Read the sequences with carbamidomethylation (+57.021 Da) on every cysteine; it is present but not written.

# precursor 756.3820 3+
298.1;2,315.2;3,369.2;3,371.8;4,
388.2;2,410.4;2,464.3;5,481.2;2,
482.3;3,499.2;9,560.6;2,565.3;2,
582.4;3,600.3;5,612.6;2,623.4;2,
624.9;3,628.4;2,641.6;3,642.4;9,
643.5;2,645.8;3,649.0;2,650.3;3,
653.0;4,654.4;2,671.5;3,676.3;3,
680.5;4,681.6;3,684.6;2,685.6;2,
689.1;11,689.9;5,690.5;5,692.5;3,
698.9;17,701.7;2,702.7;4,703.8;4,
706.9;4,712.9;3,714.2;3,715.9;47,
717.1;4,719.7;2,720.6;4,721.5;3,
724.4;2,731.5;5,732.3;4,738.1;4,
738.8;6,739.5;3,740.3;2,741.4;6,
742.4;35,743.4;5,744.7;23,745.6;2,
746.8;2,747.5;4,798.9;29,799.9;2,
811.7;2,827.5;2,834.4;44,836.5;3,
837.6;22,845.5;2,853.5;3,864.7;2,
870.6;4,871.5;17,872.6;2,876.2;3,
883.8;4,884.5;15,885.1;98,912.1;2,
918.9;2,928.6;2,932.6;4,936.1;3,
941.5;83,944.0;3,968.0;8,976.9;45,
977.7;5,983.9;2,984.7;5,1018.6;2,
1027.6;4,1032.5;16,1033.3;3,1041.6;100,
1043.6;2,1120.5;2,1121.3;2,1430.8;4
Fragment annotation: 742.4 y6, 871.5 y7 +E, 984.7 y8 +L, 1430.8 y12, 715.9 y12^2, 798.9 y13^2 +R[Label:13C(6)15N(4)], 834.4 y14^2 +A, 885.1 y15^2 +T, 941.5 y16^2 +L, 976.9 y17^2 +A, 1041.6 y18^2 +E, 315.2 b3 +GQE, 499.2 b5 +AL, 600.3 b6 +T, 671.5 b7 +A, 837.6 b8 +R[Label:13C(6)15N(4)], 1120.5 b11 +PGE, 642.4 b12^2 +Y, 698.9 b13^2 +L, 1032.5 y18-H2O^2, 369.2 b4-NH3, 482.3 b5-NH3, 582.4 b6-H2O, 743.4 y6 M+1, 872.6 y7 M+1
Suggested sequence: GQEALTAR[Label:13C(6)15N(4)]PGEYLEPVDFEK[Label:13C(6)15N(2)], 99%
Modifications: a heavy SILAC label on R8 and a heavy SILAC label on K20; Formula: C88[13C]12H153N19[15N]6O34; Monoisotopic mass: 2266.1236 Da; Error: +0.2 ppm; Explained intensity: 70%; Bond coverage: 11 of 19; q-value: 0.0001; Protein match: Pyruvate carboxylase (pycA, A0A0H3JRU9); Position in protein: 938-957; Observed mass: 2266.124 Da; Residues the ladder does not order: G1-Q2, P9-E11, P15-K20

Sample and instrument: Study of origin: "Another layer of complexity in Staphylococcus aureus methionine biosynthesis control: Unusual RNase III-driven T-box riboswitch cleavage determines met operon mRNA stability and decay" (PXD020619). The biological material was derived from Staphylococcus aureus subsp. aureus str. Newman. Protein digestion was performed with trypsin. The method of fragmentation was CID. Low-resolution MS/MS; allow 0.5 m/z on fragment masses.